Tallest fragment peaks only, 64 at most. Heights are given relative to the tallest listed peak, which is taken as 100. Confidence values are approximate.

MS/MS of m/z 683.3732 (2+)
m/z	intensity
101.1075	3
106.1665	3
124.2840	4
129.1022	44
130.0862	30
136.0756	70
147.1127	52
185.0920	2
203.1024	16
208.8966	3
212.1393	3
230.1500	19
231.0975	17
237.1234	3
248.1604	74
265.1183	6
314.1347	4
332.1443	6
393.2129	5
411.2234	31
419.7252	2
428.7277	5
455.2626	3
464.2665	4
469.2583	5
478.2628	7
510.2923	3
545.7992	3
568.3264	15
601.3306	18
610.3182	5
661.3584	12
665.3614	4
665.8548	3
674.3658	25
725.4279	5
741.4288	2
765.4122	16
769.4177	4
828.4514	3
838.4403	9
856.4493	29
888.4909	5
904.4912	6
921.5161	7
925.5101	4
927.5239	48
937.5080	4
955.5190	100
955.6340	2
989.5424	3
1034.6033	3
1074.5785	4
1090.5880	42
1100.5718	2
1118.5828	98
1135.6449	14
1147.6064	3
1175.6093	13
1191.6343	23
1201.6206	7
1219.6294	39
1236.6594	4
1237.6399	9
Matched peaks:
- K immonium, 101.11
- y1-H2O, 129.10
- y1-NH3, 130.09
- Y immonium, 136.08
- y1, 147.11
- a2, 203.10
- y2-H2O, 230.15
- b2, 231.10
- int. YT-CO, 237.12
- y2, 248.16
- int. YT, 265.12
- b3-H2O, 314.13
- b3, 332.14
- y3-H2O, 393.21
- y3, 411.22
- b8-H2O²⁺, 419.73
- b8²⁺, 428.73
- b9-H2O²⁺, 469.26
- b9²⁺, 478.26
- y4, 510.29
- y10²⁺, 568.33
- b5, 601.33
- b11²⁺, 610.32
- parent-H2O²⁺, 674.37
- a7, 741.43
- y7, 765.41
- b7, 769.42
- a8, 828.45
- b8-H2O, 838.44
- b8, 856.45
- y8-NH3, 904.49
- y8, 921.52
- a9, 927.52
- b9-H2O, 937.51
- b9, 955.52
- y9, 1034.60
- a10, 1090.59
- b10-H2O, 1100.57
- b10, 1118.58
- y10, 1135.64
- a11, 1191.63
- b11-H2O, 1201.62
- b11, 1219.63
First choice: TETIRPASVYTK
Confidence: 0.99
Chemical formula: C60H100N16O20 | Calculated monoisotopic mass: 1364.7300 Da | Mass error: +1.4 ppm | Bonds covered: 9 of 11 | Protein: Carnitine O-palmitoyltransferase 2, mitochondrial (CPT2, P23786) | Location: 499-510 | Taxon: Homo sapiens | Residues the ladder does not order: T1-E2, P6-A7

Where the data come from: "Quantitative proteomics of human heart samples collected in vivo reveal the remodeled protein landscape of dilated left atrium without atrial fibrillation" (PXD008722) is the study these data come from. The origin of the sample is Homo sapiens. Conditions of this sample: material: right atrium biopsy; clinical group: mitral valve regurgitation; fraction: 6. Cleavage enzyme: trypsin. For these measurements the instrument was Q Exactive and fragmentation was done by HCD.